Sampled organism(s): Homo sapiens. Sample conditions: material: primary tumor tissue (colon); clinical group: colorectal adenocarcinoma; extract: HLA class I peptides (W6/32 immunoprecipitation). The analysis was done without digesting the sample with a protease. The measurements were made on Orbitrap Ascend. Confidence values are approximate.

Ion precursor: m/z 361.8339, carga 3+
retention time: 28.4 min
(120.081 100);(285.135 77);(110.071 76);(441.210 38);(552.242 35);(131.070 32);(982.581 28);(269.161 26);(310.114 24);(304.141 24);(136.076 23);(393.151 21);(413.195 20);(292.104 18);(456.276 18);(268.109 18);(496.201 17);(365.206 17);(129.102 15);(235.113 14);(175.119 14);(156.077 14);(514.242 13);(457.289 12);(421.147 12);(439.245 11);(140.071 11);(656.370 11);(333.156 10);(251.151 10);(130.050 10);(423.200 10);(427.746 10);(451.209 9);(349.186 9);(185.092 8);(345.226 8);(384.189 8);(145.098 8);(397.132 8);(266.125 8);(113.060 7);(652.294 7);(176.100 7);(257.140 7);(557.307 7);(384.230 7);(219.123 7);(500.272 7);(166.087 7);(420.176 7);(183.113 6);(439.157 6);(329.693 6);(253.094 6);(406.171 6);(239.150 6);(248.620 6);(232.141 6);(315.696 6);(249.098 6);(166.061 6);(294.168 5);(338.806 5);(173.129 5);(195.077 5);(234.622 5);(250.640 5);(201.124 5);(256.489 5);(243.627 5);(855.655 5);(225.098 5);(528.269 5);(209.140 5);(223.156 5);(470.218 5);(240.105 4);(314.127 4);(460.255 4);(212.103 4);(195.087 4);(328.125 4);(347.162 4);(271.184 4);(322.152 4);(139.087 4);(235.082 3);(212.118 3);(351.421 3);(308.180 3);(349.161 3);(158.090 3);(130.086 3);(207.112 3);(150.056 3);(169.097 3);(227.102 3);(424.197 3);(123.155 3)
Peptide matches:
* FHQTEGDHL (99%)
Chemical formula: C47H66N14O16 | Share of listed intensity explained: 40% | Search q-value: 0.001 | Species: Homo sapiens | Precursor neutral mass: 1082.480 Da
Peak annotations: imm. H (110.071) | imm. F (120.081) | y4-H2O++ (212.103) | b4-H2O++ (248.620) | y2-H2O (251.151) | a2 (257.140) | y2 (269.161) | b2 (285.135) | int GDH (310.114) | y3 (384.189) | b3 (413.195) | y4-H2O (423.200) | int EGDH (439.157) | y4 (441.210) | b4 (514.242) | y5-H2O (552.242)